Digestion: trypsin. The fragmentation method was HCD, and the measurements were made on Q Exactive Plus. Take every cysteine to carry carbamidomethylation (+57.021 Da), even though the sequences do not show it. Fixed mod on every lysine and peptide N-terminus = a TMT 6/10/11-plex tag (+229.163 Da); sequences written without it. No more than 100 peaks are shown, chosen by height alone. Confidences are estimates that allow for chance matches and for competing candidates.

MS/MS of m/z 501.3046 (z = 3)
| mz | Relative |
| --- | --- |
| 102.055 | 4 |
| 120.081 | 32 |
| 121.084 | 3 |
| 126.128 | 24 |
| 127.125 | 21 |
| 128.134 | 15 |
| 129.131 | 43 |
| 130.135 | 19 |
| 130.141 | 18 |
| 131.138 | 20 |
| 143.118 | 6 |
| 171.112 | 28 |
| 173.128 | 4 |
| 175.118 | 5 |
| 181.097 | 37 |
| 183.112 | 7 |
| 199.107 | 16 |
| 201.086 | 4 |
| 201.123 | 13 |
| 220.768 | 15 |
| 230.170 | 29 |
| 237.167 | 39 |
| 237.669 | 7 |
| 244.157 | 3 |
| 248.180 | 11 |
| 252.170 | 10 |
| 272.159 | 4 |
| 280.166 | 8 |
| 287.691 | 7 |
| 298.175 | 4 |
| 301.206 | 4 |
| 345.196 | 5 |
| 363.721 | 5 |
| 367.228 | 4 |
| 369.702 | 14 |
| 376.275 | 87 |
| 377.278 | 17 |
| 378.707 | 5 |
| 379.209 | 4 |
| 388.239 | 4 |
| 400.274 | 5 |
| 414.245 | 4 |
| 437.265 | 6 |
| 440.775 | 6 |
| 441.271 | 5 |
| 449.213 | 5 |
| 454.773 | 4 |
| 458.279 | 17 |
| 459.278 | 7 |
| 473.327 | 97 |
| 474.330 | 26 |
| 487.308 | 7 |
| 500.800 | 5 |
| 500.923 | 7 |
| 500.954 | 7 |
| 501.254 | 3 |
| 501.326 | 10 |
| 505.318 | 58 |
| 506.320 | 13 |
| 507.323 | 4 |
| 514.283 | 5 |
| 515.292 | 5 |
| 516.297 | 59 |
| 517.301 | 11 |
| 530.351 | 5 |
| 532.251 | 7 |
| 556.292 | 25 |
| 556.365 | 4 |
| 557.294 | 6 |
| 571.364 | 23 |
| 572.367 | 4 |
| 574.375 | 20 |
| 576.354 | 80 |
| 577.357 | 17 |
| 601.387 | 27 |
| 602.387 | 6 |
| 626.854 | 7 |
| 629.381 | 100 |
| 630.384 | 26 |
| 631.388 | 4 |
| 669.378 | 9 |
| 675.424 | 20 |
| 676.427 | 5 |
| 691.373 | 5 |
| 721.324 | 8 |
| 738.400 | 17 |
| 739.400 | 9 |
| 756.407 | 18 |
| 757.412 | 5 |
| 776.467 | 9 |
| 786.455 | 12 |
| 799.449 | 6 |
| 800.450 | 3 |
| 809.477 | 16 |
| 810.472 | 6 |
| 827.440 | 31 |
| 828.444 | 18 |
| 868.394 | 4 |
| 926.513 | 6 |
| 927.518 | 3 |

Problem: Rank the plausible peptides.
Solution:
#1 ASAGLPTVAEK (0.99)

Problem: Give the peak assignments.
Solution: 376.275 y1 | 505.318 y2 | 576.354 y3 | 675.424 y4 | 776.467 y5 | 437.265 y6++ | 301.206 b1 | 388.239 b2 | 516.297 b4 | 629.381 b5 | 487.308 y2-H2O | 244.157 y2-H2O++ | 280.166 y3-NH3++ | 809.477 b7-H2O | 601.387 a5 | 272.159 TVA internal | 298.175 PTV internal | 102.055 E immonium | 230.170 whole tag | 126.128 tag reporter | 127.125 tag reporter | 128.134 tag reporter | 129.131 tag reporter | 130.135 tag reporter | 130.141 tag reporter | 131.138 tag reporter | 377.278 y1 iso1 | 506.320 y2 iso1 | 507.323 y2 iso2 | 517.301 b4 iso1 | 577.357 y3 iso1 | 602.387 a5 iso1 | 630.384 b5 iso1 | 631.388 b5 iso2 | 676.427 y4 iso1